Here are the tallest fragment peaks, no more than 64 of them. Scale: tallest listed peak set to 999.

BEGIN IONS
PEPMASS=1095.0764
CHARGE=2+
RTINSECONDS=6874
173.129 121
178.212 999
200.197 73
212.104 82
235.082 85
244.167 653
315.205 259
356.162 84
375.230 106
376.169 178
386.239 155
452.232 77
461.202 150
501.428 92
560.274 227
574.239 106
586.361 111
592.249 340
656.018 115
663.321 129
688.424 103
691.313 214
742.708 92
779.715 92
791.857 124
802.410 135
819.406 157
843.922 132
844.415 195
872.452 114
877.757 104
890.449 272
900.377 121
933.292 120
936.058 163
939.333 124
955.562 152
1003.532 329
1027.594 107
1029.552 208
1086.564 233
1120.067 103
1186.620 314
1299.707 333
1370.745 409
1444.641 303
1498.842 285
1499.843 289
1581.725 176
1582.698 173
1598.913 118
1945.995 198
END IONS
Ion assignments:
y2	244.167
y3	315.205
y4	386.239
y6	586.361
y10	955.562
y12	1186.620
y13	1299.707
y14	1370.745
y15	1498.842
y20 2+	1029.552
b3	376.169
b5	592.249
b6	691.313
b7	819.406
b8	890.449
b9	1003.532
b15 2+	802.410
b19	1945.995
b5-H2O	574.239
b16-H2O 2+	843.922
b16-NH3 2+	844.415
a6	663.321
precursor-NH3 2+	1086.564
internal-PFSE	461.202
internal-PFSEV	560.274
y15 13C	1499.843
Rank 1: MPFSEVKALC[Carbamidomethyl]AGLQATVAAPK - confident
Mods: carbamidomethylation on C10
Elemental formula: C97H161N25O28S2
Theoretical neutral mass: 2188.1384 Da
Mass error: -0.1 ppm
Explained intensity: 61%
Bond coverage: 12 of 20
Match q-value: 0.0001
Precursor neutral mass: 2188.138 Da
Order taken from the database: P2-F3, S4-E5, C10-A11, G12-A15, T16-V17, P20-K21

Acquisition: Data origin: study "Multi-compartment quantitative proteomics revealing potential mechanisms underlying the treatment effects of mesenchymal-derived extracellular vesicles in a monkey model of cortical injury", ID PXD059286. The specimen is from Macaca mulatta. The digestion used trypsin. The mass spectrometer used was Orbitrap Fusion Lumos, with HCD as the fragmentation method.